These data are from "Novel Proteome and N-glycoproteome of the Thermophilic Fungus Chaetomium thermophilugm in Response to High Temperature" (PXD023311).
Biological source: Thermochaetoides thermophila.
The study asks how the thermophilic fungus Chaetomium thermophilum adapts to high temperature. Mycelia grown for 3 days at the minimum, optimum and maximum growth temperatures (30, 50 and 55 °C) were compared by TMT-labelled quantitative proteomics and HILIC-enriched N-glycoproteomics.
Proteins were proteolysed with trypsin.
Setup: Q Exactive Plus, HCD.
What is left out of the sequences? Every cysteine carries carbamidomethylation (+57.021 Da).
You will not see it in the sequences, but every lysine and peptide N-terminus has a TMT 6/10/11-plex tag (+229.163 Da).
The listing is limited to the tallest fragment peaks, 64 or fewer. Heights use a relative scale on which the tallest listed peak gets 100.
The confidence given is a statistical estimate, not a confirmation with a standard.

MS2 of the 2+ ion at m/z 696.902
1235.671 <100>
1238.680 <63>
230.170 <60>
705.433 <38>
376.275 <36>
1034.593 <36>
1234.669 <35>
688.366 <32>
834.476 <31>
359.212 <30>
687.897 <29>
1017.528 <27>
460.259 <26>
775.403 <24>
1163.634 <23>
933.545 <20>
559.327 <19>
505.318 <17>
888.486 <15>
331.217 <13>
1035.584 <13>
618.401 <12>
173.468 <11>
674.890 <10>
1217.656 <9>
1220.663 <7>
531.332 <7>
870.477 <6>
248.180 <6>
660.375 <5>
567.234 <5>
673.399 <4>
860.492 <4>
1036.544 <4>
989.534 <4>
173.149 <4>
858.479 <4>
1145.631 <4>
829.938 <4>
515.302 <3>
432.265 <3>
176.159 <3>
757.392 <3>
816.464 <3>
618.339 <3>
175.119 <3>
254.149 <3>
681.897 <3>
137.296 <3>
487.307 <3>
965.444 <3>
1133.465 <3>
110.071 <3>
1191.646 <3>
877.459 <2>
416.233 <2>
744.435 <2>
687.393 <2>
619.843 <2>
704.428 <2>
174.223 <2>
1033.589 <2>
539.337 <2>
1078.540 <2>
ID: ETVESLEK [very high, 99%]
Matched intensity: 58% | Cleavages seen: 7 of 7 | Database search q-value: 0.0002 | Protein's organism: Chaetomium thermophilum | Order taken from the database: none
Assigned peaks: whole tag at 230.170; a1 at 331.217; b1 at 359.212; y1 at 376.275; a2 at 432.265; b2 at 460.259; y2-H2O at 487.307; y2 at 505.318; a3 at 531.332; b3 at 559.327; y3 at 618.401; a4 at 660.375; prec-H2O 2+ at 687.897; b4 at 688.366; y4 at 705.433; b5-H2O at 757.392; b5 at 775.403; y5-H2O at 816.464; y5 at 834.476; a6 at 860.492; b6-H2O at 870.477; b6 at 888.486; y6 at 933.545; a7 at 989.534; b7 at 1017.528; y7 at 1034.593